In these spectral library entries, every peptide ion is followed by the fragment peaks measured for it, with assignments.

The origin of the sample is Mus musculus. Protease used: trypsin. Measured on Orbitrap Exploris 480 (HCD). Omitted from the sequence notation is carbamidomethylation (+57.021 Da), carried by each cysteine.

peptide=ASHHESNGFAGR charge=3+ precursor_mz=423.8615
110.0712: 72 (immonium H)
112.0863: 8 (immonium R-NH3)
113.0709: 6
116.0705: 5
120.0806: 69 (immonium F)
129.1021: 53
130.0863: 14
131.0812: 11 (a2+)
136.0759: 6
147.1127: 28
158.0922: 16 (y1-NH3+)
159.0762: 8 (b2+)
169.1335: 6
175.1189: 40 (y1+)
177.1024: 10
201.1240: 6
215.1145: 12 (y2-NH3+)
225.0987: 13 (int SH)
226.1196: 5
232.1401: 29 (y2+)
239.1137: 6 (int HE-CO)
249.0979: 6 (int HE-H2O)
249.1604: 9
267.1086: 15 (int HE)
275.1248: 14 (int HH)
281.6227: 5 (b5++)
286.1497: 13 (y3-NH3+)
296.1341: 11 (b3+)
303.1769: 100 (y3+)
306.1186: 5
324.1308: 7
359.2040: 13
373.6532: 6 (b7-NH3++)
374.7086: 10
391.1990: 5
395.2027: 6
405.1994: 12 (a4+)
410.6721: 9 (b8++)
415.1902: 5 (b4-H2O+)
426.1760: 7
433.1932: 12 (b4+)
450.2457: 25 (y4+)
461.2031: 5
461.6953: 11
479.2144: 8 (y9-NH3++)
487.7270: 9 (y9++)
507.2673: 36 (y5+)
508.2772: 8
562.2386: 10 (b5+)
601.3287: 9
602.3348: 17
603.3288: 6
604.2879: 6 (y6-NH3+)
617.2917: 7
621.3075: 14 (y6+)
649.2755: 5 (b6+)
651.3568: 5
691.3133: 8 (y7-NH3+)
708.3459: 10 (y7+)
717.3685: 7
820.3484: 19 (b8+)
837.3799: 10 (y8+)
957.4186: 7 (y9-NH3+)
974.4386: 6 (y9+)
Assignment confidence: 0.99